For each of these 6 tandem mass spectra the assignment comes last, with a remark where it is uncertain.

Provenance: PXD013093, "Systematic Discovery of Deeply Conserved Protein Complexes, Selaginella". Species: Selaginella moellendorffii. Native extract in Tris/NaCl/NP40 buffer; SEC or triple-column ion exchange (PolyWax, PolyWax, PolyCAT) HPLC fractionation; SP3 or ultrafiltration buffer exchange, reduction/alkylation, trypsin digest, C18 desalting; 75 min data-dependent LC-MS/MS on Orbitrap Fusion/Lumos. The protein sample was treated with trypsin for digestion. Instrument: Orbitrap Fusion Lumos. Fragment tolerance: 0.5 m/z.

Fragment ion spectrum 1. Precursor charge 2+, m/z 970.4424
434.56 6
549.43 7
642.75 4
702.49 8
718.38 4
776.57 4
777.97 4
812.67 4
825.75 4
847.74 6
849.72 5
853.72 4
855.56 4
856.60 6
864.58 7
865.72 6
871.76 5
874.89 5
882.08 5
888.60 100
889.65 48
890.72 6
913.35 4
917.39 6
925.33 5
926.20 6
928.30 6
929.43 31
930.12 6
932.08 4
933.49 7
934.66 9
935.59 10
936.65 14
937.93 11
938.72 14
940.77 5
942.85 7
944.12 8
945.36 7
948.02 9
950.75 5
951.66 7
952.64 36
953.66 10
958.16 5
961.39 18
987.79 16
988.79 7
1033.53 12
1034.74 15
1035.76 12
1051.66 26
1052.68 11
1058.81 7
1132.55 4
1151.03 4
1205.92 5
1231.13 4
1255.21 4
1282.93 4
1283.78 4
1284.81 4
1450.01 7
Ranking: unidentified

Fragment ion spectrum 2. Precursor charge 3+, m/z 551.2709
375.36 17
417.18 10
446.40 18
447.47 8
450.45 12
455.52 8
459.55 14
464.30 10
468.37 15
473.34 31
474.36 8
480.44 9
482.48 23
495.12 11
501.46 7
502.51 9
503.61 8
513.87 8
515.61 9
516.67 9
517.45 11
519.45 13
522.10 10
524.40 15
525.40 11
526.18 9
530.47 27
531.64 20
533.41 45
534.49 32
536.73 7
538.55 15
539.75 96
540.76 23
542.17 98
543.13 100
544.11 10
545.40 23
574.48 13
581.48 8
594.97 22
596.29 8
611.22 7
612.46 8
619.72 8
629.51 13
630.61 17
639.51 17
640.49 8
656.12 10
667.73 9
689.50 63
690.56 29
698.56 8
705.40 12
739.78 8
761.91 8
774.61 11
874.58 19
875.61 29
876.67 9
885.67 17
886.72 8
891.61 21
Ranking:
* EKEQSM[Oxidation]TIDGAAISR	75%
* something unlisted	25%
Annotation:
375.36 y3
446.40 y4
517.45 y5
574.48 y6
689.50 y7
761.91 y14^2
482.48 b8^2
539.75 b9^2
639.51 b12^2
739.78 b14^2
473.34 b8-H2O^2
447.47 y4+i
690.56 y7+i

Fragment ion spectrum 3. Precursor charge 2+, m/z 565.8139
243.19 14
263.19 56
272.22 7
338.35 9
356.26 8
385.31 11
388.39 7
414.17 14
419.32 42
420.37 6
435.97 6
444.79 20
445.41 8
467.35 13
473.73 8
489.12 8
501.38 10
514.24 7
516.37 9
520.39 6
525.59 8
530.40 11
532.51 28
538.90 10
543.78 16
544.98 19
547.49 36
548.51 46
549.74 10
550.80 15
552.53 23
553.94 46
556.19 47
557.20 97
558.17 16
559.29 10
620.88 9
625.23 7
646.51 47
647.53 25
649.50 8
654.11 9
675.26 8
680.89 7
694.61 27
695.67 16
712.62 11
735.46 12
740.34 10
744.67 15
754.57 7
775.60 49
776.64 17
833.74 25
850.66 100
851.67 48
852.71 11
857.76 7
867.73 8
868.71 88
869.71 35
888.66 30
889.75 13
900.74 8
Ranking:
* ELLENLRPF	95%
PTMs: none; Molecular formula: C52H83N13O15
Annotation:
263.19 y2
419.32 y3
532.51 y4
646.51 y5
775.60 y6
388.39 y6^2
888.66 y7
243.19 b2
356.26 b3
712.62 b6
868.71 b7
435.97 y7-H2O^2
338.35 b3-H2O
467.35 b4-H2O
694.61 b6-H2O
850.66 b7-H2O
557.20 p-H2O^2
420.37 y3+i
647.53 y5+i
695.67 b6-H2O+i
776.64 y6+i
851.67 b7-H2O+i
869.71 b7+i
889.75 y7+i

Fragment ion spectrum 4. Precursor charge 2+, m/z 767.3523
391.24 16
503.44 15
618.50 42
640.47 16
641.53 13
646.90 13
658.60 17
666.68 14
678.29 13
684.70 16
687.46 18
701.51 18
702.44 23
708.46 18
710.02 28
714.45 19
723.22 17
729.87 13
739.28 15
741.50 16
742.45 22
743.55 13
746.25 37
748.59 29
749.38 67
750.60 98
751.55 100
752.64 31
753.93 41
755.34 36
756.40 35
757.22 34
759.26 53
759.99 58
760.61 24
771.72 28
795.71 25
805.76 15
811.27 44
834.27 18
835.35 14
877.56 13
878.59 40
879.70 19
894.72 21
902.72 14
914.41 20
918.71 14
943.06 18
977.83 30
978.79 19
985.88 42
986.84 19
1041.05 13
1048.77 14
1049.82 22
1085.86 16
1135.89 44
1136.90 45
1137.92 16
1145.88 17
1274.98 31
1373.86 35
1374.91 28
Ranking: unidentified

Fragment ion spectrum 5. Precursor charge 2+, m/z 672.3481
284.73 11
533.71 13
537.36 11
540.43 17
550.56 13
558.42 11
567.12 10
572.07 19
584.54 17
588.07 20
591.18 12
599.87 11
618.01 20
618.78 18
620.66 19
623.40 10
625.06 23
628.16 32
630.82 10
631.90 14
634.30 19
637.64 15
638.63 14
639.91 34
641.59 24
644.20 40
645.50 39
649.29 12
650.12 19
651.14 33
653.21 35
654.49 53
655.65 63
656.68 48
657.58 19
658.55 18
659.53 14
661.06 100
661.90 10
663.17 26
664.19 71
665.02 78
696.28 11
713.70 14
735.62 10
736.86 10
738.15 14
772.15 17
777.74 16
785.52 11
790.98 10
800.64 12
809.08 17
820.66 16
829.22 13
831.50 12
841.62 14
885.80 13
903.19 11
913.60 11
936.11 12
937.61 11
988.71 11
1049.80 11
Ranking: no reliable match

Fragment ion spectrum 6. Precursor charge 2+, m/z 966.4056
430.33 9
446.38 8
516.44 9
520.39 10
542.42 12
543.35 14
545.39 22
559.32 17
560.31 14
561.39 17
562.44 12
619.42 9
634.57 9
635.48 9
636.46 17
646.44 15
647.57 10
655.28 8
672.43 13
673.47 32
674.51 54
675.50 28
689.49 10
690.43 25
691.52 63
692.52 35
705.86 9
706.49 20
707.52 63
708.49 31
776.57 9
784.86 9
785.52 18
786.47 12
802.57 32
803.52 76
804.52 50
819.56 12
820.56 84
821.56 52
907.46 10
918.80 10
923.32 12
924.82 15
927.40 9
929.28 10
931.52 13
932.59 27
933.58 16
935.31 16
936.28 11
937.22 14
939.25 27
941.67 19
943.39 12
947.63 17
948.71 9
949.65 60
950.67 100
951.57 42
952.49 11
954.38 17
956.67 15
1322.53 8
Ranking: not identified